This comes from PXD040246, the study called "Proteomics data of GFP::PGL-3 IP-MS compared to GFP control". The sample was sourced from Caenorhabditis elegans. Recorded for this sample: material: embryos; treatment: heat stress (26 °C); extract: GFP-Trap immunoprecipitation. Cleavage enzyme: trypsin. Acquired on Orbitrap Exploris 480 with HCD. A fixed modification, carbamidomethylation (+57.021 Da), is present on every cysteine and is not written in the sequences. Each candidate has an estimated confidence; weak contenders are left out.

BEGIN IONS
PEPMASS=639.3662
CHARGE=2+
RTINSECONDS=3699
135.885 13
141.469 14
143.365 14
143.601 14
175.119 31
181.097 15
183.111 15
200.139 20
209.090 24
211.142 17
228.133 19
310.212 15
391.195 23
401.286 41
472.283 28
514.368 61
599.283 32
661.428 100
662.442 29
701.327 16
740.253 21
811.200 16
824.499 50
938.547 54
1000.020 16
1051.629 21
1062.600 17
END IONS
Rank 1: EPLNYFLLLR
Confidence: 99%
Competing matches: none found
Precursor error: -0.1 ppm | Bond coverage: 7 of 9 | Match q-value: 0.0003 | Protein: Transcription-associated protein 1 (trr-1, G5EEV2) | Position in protein: 780-789 | Taxon: Caenorhabditis elegans
Peak annotations: [(175.119, "y1"), (200.139, "internal-LN-CO"), (209.090, "b2-H2O"), (211.142, "internal-PL"), (228.133, "internal-LN"), (391.195, "internal-LNY"), (401.286, "y3"), (514.368, "y4"), (599.283, "b5-H2O"), (661.428, "y5"), (824.499, "y6"), (938.547, "y7"), (1051.629, "y8")]